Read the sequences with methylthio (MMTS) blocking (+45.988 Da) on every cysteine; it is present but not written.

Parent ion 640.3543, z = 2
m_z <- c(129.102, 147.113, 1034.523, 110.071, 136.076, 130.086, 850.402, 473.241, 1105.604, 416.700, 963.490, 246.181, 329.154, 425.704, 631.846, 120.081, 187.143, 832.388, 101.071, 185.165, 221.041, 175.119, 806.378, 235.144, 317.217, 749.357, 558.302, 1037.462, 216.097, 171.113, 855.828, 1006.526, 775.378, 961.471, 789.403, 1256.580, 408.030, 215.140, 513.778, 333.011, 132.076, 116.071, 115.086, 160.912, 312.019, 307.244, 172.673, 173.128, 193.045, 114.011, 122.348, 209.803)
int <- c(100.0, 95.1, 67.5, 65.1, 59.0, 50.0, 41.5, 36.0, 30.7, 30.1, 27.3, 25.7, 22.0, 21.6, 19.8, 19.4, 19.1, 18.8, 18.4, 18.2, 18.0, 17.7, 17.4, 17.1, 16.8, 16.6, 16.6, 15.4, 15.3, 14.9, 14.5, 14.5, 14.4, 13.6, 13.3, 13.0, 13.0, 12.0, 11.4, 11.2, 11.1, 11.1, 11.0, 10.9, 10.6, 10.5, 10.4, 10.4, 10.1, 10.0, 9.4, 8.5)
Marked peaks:
y1-H2O 129.102
y1 147.113
b10 1034.523
Y immonium 136.076
y1-NH3 130.086
b8 850.402
b9-H2O²⁺ 473.241
b8-H2O²⁺ 416.700
b9 963.490
y2 246.181
b3 329.154
b8²⁺ 425.704
internal TL-CO 187.143
b8-H2O 832.388
y3 317.217
b7 749.357
internal GI 171.113
a10 1006.526
internal TL 215.140
Best hit: RGDSGIYTLAVK, probability 99%
Modifications: none
Molecular formula: C56H94N16O18
Calculated monoisotopic mass: 1278.6932 Da
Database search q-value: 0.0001
Precursor neutral mass: 1278.694 Da

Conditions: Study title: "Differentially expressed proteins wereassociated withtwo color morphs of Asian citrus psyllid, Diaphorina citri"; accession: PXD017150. Derived from Diaphorina citri. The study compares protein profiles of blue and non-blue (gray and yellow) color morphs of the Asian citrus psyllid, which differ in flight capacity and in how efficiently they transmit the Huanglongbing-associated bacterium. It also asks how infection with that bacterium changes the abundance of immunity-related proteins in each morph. Digestion protease: trypsin. Tandem mass spectra were obtained on Q Exactive.